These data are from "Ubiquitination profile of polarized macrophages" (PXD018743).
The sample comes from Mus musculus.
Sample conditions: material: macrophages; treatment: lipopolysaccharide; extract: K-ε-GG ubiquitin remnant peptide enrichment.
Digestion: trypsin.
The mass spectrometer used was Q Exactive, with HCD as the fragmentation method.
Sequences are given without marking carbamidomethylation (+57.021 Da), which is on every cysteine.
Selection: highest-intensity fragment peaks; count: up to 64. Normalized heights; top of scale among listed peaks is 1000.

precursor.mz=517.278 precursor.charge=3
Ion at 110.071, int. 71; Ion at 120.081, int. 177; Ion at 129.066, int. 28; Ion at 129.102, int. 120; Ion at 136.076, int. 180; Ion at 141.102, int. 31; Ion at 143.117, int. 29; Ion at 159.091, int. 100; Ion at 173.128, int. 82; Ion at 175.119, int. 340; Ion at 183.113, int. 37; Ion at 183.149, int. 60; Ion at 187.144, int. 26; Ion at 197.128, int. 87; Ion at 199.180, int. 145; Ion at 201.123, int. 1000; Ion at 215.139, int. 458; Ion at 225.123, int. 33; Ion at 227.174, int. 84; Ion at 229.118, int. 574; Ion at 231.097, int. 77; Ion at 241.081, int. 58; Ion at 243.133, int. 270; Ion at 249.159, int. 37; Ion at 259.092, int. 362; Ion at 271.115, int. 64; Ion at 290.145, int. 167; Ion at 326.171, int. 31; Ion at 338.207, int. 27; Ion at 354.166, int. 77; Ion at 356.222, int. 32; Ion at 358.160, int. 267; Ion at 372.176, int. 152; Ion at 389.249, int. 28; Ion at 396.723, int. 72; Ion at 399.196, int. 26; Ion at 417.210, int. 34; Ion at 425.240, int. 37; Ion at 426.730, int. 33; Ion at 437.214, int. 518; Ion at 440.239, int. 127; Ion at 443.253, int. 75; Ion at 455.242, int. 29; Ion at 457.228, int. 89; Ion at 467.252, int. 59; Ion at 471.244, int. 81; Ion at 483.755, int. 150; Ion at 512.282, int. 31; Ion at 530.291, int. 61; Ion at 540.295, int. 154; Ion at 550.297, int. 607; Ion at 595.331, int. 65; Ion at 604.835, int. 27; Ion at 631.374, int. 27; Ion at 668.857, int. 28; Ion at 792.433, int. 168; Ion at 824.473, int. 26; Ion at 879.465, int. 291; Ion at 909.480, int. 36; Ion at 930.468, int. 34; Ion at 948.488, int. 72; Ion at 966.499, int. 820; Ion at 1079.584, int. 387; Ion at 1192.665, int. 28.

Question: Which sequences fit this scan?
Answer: VEEILSSK(+114.04)LFDR [0.99]

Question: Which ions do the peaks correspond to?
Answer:
* 175.119 = y1 +R
* 290.145 = y2 +D
* 437.214 = y3 +F
* 550.297 = y4 +L
* 792.433 = y5 +K(+114.04)
* 396.723 = y5++
* 879.465 = y6 +S
* 440.239 = y6++
* 966.499 = y7 +S
* 483.755 = y7++
* 1079.584 = y8 +L
* 540.295 = y8++
* 1192.665 = y9 +I
* 229.118 = b2 +VE
* 358.160 = b3 +E
* 471.244 = b4 +I
* 948.488 = y7-H2O
* 201.123 = a2
* 443.253 = a4
* 199.180 = internal IL-CO
* 215.139 = internal EI-CO
* 225.123 = internal EI-H2O
* 227.174 = internal IL
* 231.097 = internal EE-CO
* 241.081 = internal EE-H2O
* 243.133 = internal EI
* 259.092 = internal EE
* 354.166 = internal EEI-H2O
* 372.176 = internal EEI
* 399.196 = internal SSK(+114.04)-H2O
* 417.210 = internal SSK(+114.04)
* 530.291 = internal LSSK(+114.04)
* 120.081 = immonium F

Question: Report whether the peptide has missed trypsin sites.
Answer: Missed cleavages: none.

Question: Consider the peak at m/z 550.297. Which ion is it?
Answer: That peak, m/z 550.297, is y4: the last 4 residues (LFDR), charge 1+.